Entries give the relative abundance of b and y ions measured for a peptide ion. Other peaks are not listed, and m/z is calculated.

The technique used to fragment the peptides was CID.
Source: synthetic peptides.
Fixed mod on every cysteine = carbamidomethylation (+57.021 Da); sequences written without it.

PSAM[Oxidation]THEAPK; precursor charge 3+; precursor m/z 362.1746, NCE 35
147.113, 0.071 [y1]; 185.092, 0.071 [b2]; 244.166, 0.143 [y2]
291.156, 0.048 [y5 2+]; 315.203, 0.143 [y3]; 321.139, 0.143 [b6 2+]
385.661, 0.190 [b7 2+]; 403.165, 0.024 [b4]; 415.197, 0.143 [y7 2+]
421.179, 0.738 [b8 2+]; 444.245, 0.214 [y4]; 450.716, 0.571 [y8 2+]
469.705, 0.310 [b9 2+]; 494.232, 1.000 [y9 2+]; 581.304, 0.048 [y5]
682.352, 0.048 [y6]; 841.351, 0.095 [b8]

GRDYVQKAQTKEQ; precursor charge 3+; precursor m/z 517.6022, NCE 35
147.076, 0.020 [y1]; 214.130, 0.030 [b2]; 276.119, 0.050 [y2]
296.148, 0.040 [b5 2+]; 317.164, 0.010 [y5 2+]; 329.157, 0.140 [b3]
352.682, 0.060 [y6 2+]; 360.177, 0.040 [b6 2+]; 404.214, 0.110 [y3]
416.730, 0.340 [y7 2+]; 424.225, 0.070 [b7 2+]; 459.743, 0.660 [b8 2+]
480.759, 0.080 [y8 2+]; 492.220, 0.130 [b4]; 505.262, 0.390 [y4]
523.773, 0.010 [b9 2+]; 530.293, 0.020 [y9 2+]; 574.296, 0.130 [b10 2+]
591.289, 0.600 [b5]; 611.825, 0.220 [y10 2+]; 633.320, 0.450 [y5]
638.344, 0.330 [b11 2+]; 669.338, 0.210 [y11 2+]; 702.865, 0.930 [b12 2+]
704.357, 1.000 [y6]; 719.347, 0.880 [b6]; 832.452, 0.170 [y7]
847.442, 0.280 [b7]; 918.479, 0.020 [b8]; 1046.538, 0.020 [b9]

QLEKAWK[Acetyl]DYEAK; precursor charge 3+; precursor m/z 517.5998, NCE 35
218.150, 0.520 [y2]; 242.150, 0.030 [b2]; 255.632, 0.020 [y4 2+]
313.145, 0.020 [y5 2+]; 347.193, 0.090 [y3]; 371.193, 0.030 [b3]
378.706, 0.010 [b6 2+]; 398.198, 0.310 [y6 2+]; 463.758, 0.010 [b7 2+]
491.237, 0.250 [y7 2+]; 499.287, 0.050 [b4]; 510.256, 0.260 [y4]
526.756, 0.060 [y8 2+]; 570.325, 0.020 [b5]; 590.803, 0.550 [y9 2+]
625.283, 1.000 [y5]; 655.325, 0.580 [y10 2+]; 667.325, 0.150 [b10 2+]
702.843, 0.070 [b11 2+]; 711.867, 0.060 [y11 2+]; 756.404, 0.290 [b6]
795.388, 0.380 [y6]

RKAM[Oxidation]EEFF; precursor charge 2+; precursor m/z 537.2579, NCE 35
166.086, 0.060 [y1]; 285.203, 0.030 [b2]; 313.155, 0.220 [y2]
316.663, 0.050 [b5 2+]; 356.240, 0.030 [b3]; 381.184, 0.130 [b6 2+]
442.197, 0.020 [y3]; 454.718, 1.000 [b7 2+]; 459.207, 0.070 [y7 2+]
503.276, 0.070 [b4]; 632.318, 0.090 [b5]; 761.361, 0.360 [b6]
908.429, 0.100 [b7]

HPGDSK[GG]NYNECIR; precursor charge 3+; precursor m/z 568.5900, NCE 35
175.119, 0.060 [y1]; 235.119, 0.340 [b2]; 288.203, 0.060 [y2]
346.163, 0.020 [y5 2+]; 368.672, 0.030 [b6 2+]; 407.167, 0.100 [b4]
425.694, 0.080 [b7 2+]; 427.695, 0.110 [y6 2+]; 448.234, 0.360 [y3]
484.716, 0.240 [y7 2+]; 494.199, 0.070 [b5]; 507.225, 0.170 [b8 2+]
564.247, 0.010 [b9 2+]; 577.276, 0.400 [y4]; 605.785, 0.030 [y8 2+]
628.768, 0.040 [b10 2+]; 649.301, 0.150 [y9 2+]; 691.319, 0.760 [y5]
706.815, 0.030 [y10 2+]; 708.784, 0.030 [b11 2+]; 735.326, 0.470 [y11 2+]
736.337, 0.320 [b6]; 765.326, 0.090 [b12 2+]; 783.852, 1.000 [y12 2+]
850.380, 0.040 [b7]; 854.383, 0.230 [y6]; 968.425, 0.150 [y7]

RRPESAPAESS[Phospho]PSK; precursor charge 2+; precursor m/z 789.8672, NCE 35
313.210, 0.790 [b2]; 331.198, 0.450 [y3]; 393.157, 0.060 [y7 2+]
410.262, 0.040 [b3]; 497.757, 0.500 [b9 2+]; 498.196, 0.050 [y4]
520.718, 0.090 [y10 2+]; 539.305, 0.920 [b4]; 541.273, 0.120 [b10 2+]
585.228, 0.390 [y5]; 626.337, 0.230 [b5]; 633.766, 0.150 [y12 2+]
673.298, 0.240 [b12 2+]; 697.374, 0.600 [b6]; 711.817, 0.330 [y13 2+]
714.271, 0.260 [y6]; 716.814, 0.990 [b13 2+]; 865.464, 0.160 [b8]
882.360, 0.190 [y8]; 953.398, 0.050 [y9]; 994.506, 1.000 [b9]
1040.430, 0.270 [y10]; 1081.538, 0.050 [b10]; 1169.472, 0.110 [y11]
1248.537, 0.710 [b11]; 1266.525, 0.380 [y12]

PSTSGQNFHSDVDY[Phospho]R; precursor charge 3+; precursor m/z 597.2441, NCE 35
185.092, 0.050 [b2]; 286.140, 0.030 [b3]; 316.626, 0.020 [y4 2+]
373.172, 0.050 [b4]; 374.139, 0.020 [y5 2+]; 417.655, 0.030 [y6 2+]
418.149, 0.730 [y2]; 430.193, 0.020 [b5]; 478.715, 0.150 [b9 2+]
486.185, 0.090 [y7 2+]; 522.231, 0.140 [b10 2+]; 533.176, 0.120 [y3]
558.252, 0.120 [b6]; 559.719, 0.380 [y8 2+]; 579.744, 0.700 [b11 2+]
616.740, 0.060 [y9 2+]; 629.278, 0.020 [b12 2+]; 632.244, 0.090 [y4]
672.295, 0.080 [b7]; 680.770, 0.010 [y10 2+]; 686.792, 1.000 [b13 2+]
709.280, 0.290 [y11 2+]; 747.271, 0.080 [y5]; 752.796, 0.460 [y12 2+]
803.320, 0.990 [y13 2+]; 808.307, 0.060 [b14 2+]; 819.363, 0.040 [b8]
834.303, 0.180 [y6]; 846.836, 0.690 [y14 2+]; 971.362, 0.040 [y7]

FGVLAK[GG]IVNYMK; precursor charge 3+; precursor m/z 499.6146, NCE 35
147.113, 0.020 [y1]; 205.097, 0.170 [b2]; 278.153, 0.070 [y2]
304.166, 0.270 [b3]; 327.668, 0.160 [y5 2+]; 365.716, 0.120 [b6 2+]
384.210, 0.130 [y6 2+]; 417.250, 0.180 [b4]; 422.258, 0.130 [b7 2+]
441.217, 0.140 [y3]; 471.792, 0.120 [b8 2+]; 488.287, 0.420 [b5]
505.279, 0.060 [y7 2+]; 528.814, 0.030 [b9 2+]; 540.797, 0.780 [y8 2+]
555.260, 0.830 [y4]; 597.339, 0.630 [y9 2+]; 610.345, 0.060 [b10 2+]
646.873, 0.420 [y10 2+]; 654.328, 1.000 [y5]; 675.866, 0.590 [b11 2+]
730.425, 0.220 [b6]; 767.412, 0.490 [y6]; 843.509, 0.140 [b7]
942.577, 0.010 [b8]; 1009.550, 0.010 [y7]; 1080.587, 0.010 [y8]

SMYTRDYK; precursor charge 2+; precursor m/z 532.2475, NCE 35
219.080, 0.010 [b2]; 310.176, 0.540 [y2]; 423.211, 0.060 [y6 2+]
488.731, 0.010 [y7 2+]; 682.352, 0.040 [y5]; 754.319, 1.000 [b6]
845.415, 0.100 [y6]; 917.382, 0.060 [b7]

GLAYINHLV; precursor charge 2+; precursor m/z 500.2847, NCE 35
171.113, 0.310 [b2]; 231.170, 0.040 [y2]; 242.150, 0.400 [b3]
298.182, 0.020 [y5 2+]; 368.229, 0.120 [y3]; 379.713, 0.050 [y6 2+]
385.203, 0.060 [b7 2+]; 405.213, 0.480 [b4]; 415.232, 0.620 [y7 2+]
441.745, 0.830 [b8 2+]; 471.774, 0.230 [y8 2+]; 482.272, 1.000 [y4]
518.297, 0.380 [b5]; 595.356, 0.970 [y5]; 632.340, 0.050 [b6]
758.420, 0.880 [y6]; 769.399, 0.140 [b7]; 829.457, 0.820 [y7]
882.483, 0.320 [b8]